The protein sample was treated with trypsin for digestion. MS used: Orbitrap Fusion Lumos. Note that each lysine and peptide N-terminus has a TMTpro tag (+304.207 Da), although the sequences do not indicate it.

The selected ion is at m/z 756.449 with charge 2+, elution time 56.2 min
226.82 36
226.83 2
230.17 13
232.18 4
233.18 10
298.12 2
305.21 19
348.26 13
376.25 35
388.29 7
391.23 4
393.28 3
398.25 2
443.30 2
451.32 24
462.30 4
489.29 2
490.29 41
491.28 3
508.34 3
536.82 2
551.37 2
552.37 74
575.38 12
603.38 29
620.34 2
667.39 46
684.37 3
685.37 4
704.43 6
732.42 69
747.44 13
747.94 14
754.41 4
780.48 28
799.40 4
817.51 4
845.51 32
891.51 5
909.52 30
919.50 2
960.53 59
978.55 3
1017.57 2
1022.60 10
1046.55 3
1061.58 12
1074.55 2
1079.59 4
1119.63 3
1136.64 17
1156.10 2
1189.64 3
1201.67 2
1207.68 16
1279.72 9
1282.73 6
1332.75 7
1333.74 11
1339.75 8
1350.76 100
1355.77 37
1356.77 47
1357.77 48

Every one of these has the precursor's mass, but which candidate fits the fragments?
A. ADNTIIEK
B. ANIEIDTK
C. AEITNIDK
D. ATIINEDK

Best fit: B
Totals of matched b and y ions: 5 for A, 14 for B, 4 for C and 5 for D.

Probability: 0.99
Matched peaks:
y2	552.37
b4	732.42
b6	960.53
y3	667.39
b2	490.29
b1	376.25
b5	845.51
y5	909.52
b3	603.38
y4	780.48
y1	451.32
intact tag	305.21
y7	1136.64
parent-17(2+)	747.94
parent-18(2+)	747.44
a1	348.26
a3	575.38
b7	1061.58
y6	1022.60
a4	704.43
y5-18	891.51
a2	462.30
a5	817.51
y7-17	1119.63